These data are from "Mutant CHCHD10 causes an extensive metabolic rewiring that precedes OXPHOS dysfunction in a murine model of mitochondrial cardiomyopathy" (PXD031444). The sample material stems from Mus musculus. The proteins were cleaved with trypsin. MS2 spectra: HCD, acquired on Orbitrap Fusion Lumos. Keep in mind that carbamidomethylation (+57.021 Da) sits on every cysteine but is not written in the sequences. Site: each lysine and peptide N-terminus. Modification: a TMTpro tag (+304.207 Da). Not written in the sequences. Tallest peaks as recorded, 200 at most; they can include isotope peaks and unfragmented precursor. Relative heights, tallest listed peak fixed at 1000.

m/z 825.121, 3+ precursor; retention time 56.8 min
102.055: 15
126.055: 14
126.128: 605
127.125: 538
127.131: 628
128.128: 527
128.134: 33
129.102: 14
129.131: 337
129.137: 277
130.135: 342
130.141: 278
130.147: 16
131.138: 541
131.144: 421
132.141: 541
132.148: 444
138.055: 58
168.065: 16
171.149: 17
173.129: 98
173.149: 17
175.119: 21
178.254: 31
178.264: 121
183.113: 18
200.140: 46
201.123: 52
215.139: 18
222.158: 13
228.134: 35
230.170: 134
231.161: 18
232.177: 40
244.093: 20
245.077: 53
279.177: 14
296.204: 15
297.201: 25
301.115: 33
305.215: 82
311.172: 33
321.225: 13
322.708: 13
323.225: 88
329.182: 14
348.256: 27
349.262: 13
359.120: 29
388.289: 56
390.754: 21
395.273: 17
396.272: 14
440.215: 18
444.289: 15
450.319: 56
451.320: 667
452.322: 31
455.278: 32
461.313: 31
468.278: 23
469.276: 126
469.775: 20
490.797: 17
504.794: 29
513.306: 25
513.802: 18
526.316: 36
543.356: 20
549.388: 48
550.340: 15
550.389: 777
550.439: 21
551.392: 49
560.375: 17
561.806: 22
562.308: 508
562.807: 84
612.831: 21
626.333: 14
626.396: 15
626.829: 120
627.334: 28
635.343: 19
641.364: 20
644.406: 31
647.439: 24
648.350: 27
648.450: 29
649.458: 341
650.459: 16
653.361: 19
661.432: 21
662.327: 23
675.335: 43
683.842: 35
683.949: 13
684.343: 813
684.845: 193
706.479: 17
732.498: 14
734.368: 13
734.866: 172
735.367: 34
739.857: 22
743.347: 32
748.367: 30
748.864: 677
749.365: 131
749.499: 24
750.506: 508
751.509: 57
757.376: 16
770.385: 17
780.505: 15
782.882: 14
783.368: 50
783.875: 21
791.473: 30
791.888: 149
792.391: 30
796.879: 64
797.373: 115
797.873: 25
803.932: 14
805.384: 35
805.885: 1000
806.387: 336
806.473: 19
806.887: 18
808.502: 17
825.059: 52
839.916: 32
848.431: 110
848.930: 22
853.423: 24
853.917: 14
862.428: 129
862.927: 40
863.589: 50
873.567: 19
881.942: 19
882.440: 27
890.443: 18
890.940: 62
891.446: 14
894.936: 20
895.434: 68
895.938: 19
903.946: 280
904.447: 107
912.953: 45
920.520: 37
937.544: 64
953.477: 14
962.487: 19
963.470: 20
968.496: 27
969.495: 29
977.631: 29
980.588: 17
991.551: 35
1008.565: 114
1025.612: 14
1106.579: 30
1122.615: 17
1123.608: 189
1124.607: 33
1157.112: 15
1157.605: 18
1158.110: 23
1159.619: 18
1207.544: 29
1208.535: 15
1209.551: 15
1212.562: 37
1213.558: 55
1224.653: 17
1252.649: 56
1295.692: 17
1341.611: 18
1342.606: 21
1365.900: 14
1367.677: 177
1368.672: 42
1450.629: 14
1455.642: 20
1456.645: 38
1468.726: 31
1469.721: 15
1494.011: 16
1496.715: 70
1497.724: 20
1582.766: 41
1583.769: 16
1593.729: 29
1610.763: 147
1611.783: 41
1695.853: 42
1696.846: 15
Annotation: y1 (451.320), y2 (550.389), y3 (649.458), y4 (750.506), y5 (863.589), y6 (977.631), b1 (461.313), b1++ (231.161), b3 (661.432), b4 (808.502), b5 (937.544), b5++ (469.276), b6++ (504.794), b7 (1123.608), b7++ (562.308), b8 (1252.649), b8++ (626.829), b9 (1367.677), b9++ (684.343), b10 (1496.715), b10++ (748.864), b11 (1610.763), b11++ (805.885), b12++ (862.428), b13++ (912.953), b14++ (962.487), y4-H2O (732.498), b2-NH3 (543.356), b3-NH3 (644.406), b3-NH3++ (322.708), b4-NH3 (791.473), b5-NH3 (920.520), b6-NH3 (991.551), b7-NH3 (1106.579), b9-H2O++ (675.335), b10-H2O++ (739.857), b11-NH3 (1593.729), b11-H2O++ (796.879), b11-NH3++ (797.373), b12-H2O++ (853.423), b13-H2O++ (903.946), b14-H2O++ (953.477), a4 (780.505), a8 (1224.653), a10 (1468.726), a11 (1582.766), int VT-CO (173.129), int VT-H2O (183.113), int NI-CO (200.140), int VT (201.123), int IT (215.139), int NI (228.134), int EN (244.093), int DE (245.077), int NIT-H2O (311.172), int NIT (329.182), int N(deam)EN (359.120), imm E (102.055), tag ion (305.215), reporter ion (126.128), reporter ion (127.125), reporter ion (127.131), reporter ion (128.128), reporter ion (128.134), reporter ion (129.131), reporter ion (129.137), reporter ion (130.135), reporter ion (130.141), reporter ion (130.147), reporter ion (131.138), reporter ion (131.144), reporter ion (132.141), reporter ion (132.148), y1 iso1 (452.322), b5++ iso1 (469.775), y2 iso1 (551.392), b7++ iso1 (562.807), b8++ iso1 (627.334), y3 iso1 (650.459), b9++ iso1 (684.845), b10++ iso1 (749.365), y4 iso1 (751.509), b11-NH3++ iso1 (797.873), b11++ iso1 (806.387), b11++ iso2 (806.887), b12-H2O++ iso1 (853.917), b12++ iso1 (862.927), b13-H2O++ iso1 (904.447), b7 iso1 (1124.607), b9 iso1 (1368.672), a10 iso1 (1469.721), b10 iso1 (1497.724), a11 iso1 (1583.769)
Best match: RVTFEADEN(deam)ENITVVK - high, 99%
Chemical formula: C96[13C]14H179N23[15N]4O36
Calculated monoisotopic mass: 2472.3357 Da
Matched intensity: 82%
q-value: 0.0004
Organism: Mus musculus